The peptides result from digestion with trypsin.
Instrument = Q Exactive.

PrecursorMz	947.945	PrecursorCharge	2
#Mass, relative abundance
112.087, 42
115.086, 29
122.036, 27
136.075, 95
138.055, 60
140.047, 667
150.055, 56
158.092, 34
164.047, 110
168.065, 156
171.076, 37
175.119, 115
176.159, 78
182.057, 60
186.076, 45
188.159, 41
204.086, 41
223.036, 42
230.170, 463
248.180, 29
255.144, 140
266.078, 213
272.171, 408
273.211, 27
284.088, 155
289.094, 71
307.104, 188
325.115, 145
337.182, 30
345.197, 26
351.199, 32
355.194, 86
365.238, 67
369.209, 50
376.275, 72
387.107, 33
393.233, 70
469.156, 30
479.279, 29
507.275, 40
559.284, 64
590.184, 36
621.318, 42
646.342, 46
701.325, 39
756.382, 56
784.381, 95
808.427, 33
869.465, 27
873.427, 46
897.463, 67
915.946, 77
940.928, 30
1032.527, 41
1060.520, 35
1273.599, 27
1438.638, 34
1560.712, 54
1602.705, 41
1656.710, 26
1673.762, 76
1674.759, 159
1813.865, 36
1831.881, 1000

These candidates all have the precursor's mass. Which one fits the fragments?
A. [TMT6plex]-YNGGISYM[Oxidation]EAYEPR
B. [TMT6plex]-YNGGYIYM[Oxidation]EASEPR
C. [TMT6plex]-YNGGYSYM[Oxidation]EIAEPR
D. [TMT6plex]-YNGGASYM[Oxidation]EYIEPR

B; [TMT6plex]-YNGGYIYM[Oxidation]EASEPR. b and y ion matches: 5 for A, 9 for B, 6 for C and 5 for D.

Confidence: very strong, 99%
Fragment annotation: 175.119 y1, 272.171 y2, 559.284 y5, 393.233 b1, 507.275 b2, 621.318 b4, 784.381 b5, 897.463 b6, 1060.520 b7, 158.092 y1-NH3, 255.144 y2-NH3, 365.238 a1, 479.279 a2, 756.382 a5, 869.465 a6, 1032.527 a7, 915.946 p-CH4SO++, 112.087 imm(R-NH3), 136.075 imm(Y), 230.170 tag ion